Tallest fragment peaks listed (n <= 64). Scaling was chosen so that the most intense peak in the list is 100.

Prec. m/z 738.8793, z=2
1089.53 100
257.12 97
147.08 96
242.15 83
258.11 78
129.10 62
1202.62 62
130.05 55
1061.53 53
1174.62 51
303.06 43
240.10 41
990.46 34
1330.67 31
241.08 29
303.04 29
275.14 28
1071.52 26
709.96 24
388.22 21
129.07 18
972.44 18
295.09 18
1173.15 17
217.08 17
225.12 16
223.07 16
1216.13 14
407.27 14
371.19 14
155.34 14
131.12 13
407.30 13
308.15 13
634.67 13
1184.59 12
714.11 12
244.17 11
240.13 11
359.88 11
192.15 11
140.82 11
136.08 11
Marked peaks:
y1 +Q	147.08
y2 +Q	275.14
y3 +L	388.22
b2 +EQ	258.11
b8	990.46
b9 +V	1089.53
b10 +L	1202.62
b11 +Q	1330.67
y1-H2O	129.07
y1-NH3	130.05
y2-H2O	257.12
y3-NH3	371.19
b2-H2O	240.10
b2-NH3	241.08
b9-H2O	1071.52
a9	1061.53
a10	1174.62
internal LQ	242.15
Match: EQFERQTAVLQQ
How sure: 0.90
Mods: none | Calculated monoisotopic mass: 1475.7369 Da | Intensity explained: 68% | Cleavages seen: 5 of 11 | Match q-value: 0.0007 | Taxon: Homo sapiens | Precursor neutral mass: 1475.744 Da | Peptide ends: one end was not made by the enzyme

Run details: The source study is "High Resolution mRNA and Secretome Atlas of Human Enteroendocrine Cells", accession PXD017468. Organism of origin: Homo sapiens. Sample details: material: organoid conditioned medium; treatment: forskolin; dose: 10 µM; time: 24 h secretion after 5 days differentiation; extract: 10 kDa filtrate, endogenous peptides. The proteins had been digested by trypsin. Spectra were acquired by HCD fragmentation; the instrument was Q Exactive HF.